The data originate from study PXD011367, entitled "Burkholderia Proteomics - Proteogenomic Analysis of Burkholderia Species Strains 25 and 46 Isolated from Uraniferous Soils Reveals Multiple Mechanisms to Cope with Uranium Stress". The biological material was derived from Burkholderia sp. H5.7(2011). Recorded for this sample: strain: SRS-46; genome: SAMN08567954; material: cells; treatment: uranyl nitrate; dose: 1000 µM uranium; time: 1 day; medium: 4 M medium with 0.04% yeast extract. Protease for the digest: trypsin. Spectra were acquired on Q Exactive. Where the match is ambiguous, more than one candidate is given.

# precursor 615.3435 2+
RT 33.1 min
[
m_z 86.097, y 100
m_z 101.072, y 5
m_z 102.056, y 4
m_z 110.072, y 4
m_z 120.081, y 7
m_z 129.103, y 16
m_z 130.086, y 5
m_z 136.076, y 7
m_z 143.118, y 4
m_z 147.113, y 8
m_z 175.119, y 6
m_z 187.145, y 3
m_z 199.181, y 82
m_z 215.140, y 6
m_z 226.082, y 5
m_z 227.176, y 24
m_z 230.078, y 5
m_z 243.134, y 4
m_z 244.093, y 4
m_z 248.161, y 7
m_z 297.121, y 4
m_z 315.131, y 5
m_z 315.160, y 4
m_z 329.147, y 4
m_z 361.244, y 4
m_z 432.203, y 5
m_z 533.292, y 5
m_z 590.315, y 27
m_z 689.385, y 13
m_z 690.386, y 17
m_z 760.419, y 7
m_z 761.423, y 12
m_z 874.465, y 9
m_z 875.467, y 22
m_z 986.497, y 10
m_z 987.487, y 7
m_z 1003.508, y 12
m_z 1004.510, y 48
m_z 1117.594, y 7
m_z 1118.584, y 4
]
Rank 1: IIENAVGD(cam)LTK
Certainty: 0.90
Also possible: none
Modifications: carbamidomethylation on D8 | Elemental formula: C53H92N14O19 | Mass error: +5.0 ppm | Share of listed intensity explained: 68% | Cleavages seen: 9 of 10 | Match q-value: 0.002 | Measured neutral mass: 1228.672 Da | Stretches of unproven order: none
Peaks accounted for: 86.097 -> imm. L/I; 102.056 -> imm. E; 129.103 -> y1-H2O+; 130.086 -> y1-NH3+; 147.113 -> y1+; 187.145 -> int(LT-CO); 199.181 -> a2+; 215.140 -> int(LT); 226.082 -> int(EN-H2O); 227.176 -> b2+; 230.078 -> int(GD(cam)); 243.134 -> int(IE); 244.093 -> int(EN); 248.161 -> y2+; 297.121 -> int(ENA-H2O); 315.131 -> int(ENA); 329.147 -> int(VGD(cam)); 361.244 -> y3+; 533.292 -> y4+; 590.315 -> y5+; 689.385 -> y6+; 760.419 -> y7+; 874.465 -> y8+; 1003.508 -> y9+